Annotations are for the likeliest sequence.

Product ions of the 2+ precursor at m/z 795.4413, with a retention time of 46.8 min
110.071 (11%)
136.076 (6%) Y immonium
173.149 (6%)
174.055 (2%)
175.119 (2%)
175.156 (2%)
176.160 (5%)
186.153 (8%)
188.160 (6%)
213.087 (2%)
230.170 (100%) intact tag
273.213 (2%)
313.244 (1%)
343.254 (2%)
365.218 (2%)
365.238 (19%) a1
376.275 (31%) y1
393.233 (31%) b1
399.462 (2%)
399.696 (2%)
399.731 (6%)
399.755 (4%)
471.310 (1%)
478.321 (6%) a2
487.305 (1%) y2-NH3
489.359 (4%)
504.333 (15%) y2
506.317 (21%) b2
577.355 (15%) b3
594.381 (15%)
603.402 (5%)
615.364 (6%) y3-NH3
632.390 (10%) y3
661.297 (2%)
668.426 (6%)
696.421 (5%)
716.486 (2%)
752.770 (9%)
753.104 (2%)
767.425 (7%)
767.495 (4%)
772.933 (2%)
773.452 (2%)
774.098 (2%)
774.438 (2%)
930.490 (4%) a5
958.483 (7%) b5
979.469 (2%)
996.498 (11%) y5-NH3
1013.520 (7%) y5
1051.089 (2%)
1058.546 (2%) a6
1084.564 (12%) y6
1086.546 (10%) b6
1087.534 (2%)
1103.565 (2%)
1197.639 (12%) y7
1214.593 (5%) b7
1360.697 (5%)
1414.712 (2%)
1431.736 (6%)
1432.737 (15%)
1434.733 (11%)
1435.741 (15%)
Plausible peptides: {"(tmt)-YIAW(diox)YQQK(tmt)": "about even", "(tmt)-YLAW(diox)YQQK(tmt)": "less likely"}
I/L variants: identical fragment masses.
Observed mass: 1588.868 Da

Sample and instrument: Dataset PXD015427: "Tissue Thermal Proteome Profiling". Biological source: Rattus norvegicus. Digest: trypsin. Precursors were fragmented using HCD; instrument: Q Exactive.